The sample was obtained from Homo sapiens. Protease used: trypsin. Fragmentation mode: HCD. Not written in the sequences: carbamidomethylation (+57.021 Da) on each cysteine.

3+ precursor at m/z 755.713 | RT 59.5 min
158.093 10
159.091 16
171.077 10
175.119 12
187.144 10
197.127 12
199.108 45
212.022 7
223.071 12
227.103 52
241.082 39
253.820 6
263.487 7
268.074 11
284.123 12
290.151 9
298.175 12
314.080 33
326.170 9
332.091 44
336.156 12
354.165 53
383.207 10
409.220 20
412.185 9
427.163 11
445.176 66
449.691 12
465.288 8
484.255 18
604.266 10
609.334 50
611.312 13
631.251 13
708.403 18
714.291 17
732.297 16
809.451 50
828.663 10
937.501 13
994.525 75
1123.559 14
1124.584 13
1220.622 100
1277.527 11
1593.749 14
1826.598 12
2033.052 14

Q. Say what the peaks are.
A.
y11 1220.622
y9 994.525
b3 445.176
int PE 227.103
y5 609.334
y7 809.451
int PE-CO 199.108
b2 332.091
b2-H2O 314.080
y3 409.220
y6 708.403
b5-H2O 714.291
b5 732.297
imm. W 159.091
y10 1123.559
y8 937.501
b4 631.251
int PEG 284.123
int TVP 298.175
y1 175.119
int VP 197.127
b3-H2O 427.163
y1-NH3 158.093
int PEGQ 412.185
int VPE 326.170

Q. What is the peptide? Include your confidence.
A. (ac)-ECIWTITVPEGQTVSLSFR (prob. 99%)

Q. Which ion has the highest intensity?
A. That peak, m/z 1220.622, is y11: the last 11 residues (PEGQTVSLSFR), charge 1+.

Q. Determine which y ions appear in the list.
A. y1, y3, y5, y6, y7, y8, y9, y10 and y11.